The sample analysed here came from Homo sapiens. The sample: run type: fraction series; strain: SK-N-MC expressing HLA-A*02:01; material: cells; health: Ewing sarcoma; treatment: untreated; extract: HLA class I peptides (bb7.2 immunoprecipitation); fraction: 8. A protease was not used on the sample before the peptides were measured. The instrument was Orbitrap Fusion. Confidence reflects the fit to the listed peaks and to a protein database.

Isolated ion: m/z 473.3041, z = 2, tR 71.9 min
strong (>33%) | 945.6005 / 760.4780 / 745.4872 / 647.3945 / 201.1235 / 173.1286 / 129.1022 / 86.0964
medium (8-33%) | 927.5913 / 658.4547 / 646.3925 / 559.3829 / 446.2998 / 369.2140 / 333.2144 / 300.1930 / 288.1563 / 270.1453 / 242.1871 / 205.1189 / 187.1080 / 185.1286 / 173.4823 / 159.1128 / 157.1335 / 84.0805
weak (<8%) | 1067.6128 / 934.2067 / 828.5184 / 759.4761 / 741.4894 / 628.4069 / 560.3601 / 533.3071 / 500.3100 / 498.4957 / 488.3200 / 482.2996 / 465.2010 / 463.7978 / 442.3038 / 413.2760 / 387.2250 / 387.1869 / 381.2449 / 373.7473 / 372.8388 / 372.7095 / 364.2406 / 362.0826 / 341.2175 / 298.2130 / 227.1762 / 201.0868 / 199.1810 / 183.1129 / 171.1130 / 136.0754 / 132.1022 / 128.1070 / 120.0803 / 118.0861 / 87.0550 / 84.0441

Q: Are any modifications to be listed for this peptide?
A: No, nothing to report.

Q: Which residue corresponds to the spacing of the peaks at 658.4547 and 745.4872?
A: Difference 87.0325, in line with serine (S) (residue mass 87.0320).

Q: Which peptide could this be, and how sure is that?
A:
1. SLSVILKSV | very strong, 99%

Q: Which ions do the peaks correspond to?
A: 118.09 y1, 205.12 y2, 333.21 y3, 446.30 y4, 559.38 y5, 658.45 y6, 745.49 y7, 201.12 b2, 288.16 b3, 387.23 b4, 500.31 b5, 741.49 b7, 828.52 b8, 187.11 y2-H2O, 364.24 y7-H2O 2+, 183.11 b2-H2O, 270.15 b3-H2O, 369.21 b4-H2O, 482.30 b5-H2O, 173.13 a2, 945.60 precursor, 199.18 int IL-CO, 227.18 int IL, 242.19 int LK, 300.19 int LSV, 413.28 int LSVI, 442.30 int ILKS, 84.08 immonium K-NH3, 86.10 immonium L/I
Likely interfering peptide: ALLSAVTRL, charge 2, m/z 472.30; its peaks: 132.10 y1, 185.13 b2, 298.21 b3, 488.32 y4, 646.39 y6, 759.48 y7